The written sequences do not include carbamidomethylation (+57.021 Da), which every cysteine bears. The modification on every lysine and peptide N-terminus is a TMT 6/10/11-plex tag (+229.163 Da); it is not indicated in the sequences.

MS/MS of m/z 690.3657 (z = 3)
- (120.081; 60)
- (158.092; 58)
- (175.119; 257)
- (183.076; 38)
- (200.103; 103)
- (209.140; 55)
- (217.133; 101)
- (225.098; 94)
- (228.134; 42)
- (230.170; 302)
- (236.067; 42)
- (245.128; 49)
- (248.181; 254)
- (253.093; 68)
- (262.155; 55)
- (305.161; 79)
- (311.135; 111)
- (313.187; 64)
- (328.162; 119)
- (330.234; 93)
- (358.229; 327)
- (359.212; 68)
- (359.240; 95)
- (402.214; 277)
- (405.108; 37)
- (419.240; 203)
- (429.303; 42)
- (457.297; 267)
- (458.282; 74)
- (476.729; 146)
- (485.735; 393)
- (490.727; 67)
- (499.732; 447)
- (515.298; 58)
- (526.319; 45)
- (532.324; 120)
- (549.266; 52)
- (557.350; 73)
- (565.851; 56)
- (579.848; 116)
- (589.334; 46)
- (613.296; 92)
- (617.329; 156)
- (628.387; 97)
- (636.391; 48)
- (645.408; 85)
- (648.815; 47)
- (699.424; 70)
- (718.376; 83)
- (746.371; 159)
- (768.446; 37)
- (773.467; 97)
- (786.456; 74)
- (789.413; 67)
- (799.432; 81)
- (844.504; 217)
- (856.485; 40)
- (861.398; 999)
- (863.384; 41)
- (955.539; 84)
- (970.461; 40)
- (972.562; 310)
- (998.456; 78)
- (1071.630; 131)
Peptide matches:
1. QVCEDHVQAQILPFR (prob. 0.99)
Mods: only the fixed ones | Calculated mass: 2068.0727 Da | Error: +1.2 ppm | Cleavages seen: 13 of 14 | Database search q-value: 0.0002 | Order not fixed by the main ion series: P13-F14
Fragment ions:
- y1, 175.119
- y3, 419.240
- y4, 532.324
- y5, 645.408
- y6, 773.467
- y7, 844.504
- y8, 972.562
- y9, 1071.630
- b1, 358.229
- b2, 457.297
- b3, 617.329
- b4, 746.371
- b5, 861.398
- b6, 998.456
- b6(2+), 499.732
- b7(2+), 549.266
- b8(2+), 613.296
- b9(2+), 648.815
- y1-NH3, 158.092
- y2-NH3, 305.161
- y3-NH3, 402.214
- y4-NH3, 515.298
- y5-NH3, 628.387
- y8-NH3, 955.539
- y12-NH3(2+), 718.376
- b6-H2O(2+), 490.727
- a1, 330.234
- a2, 429.303
- a3, 589.334
- a6, 970.461
- int QA, 200.103
- int PF-CO, 217.133
- int DH-CO, 225.098
- int VQ, 228.134
- int PF, 245.128
- int DH, 253.093
- int AQI, 313.187
- int QAQ, 328.162
- int CED, 405.108
- immonium F, 120.081
- intact tag, 230.170

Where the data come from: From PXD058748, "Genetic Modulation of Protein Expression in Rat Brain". Organism of origin: Rattus norvegicus. Recorded for this sample: material: whole brain. Proteolysis was carried out with trypsin. Instrument: Orbitrap Fusion; fragmentation: HCD.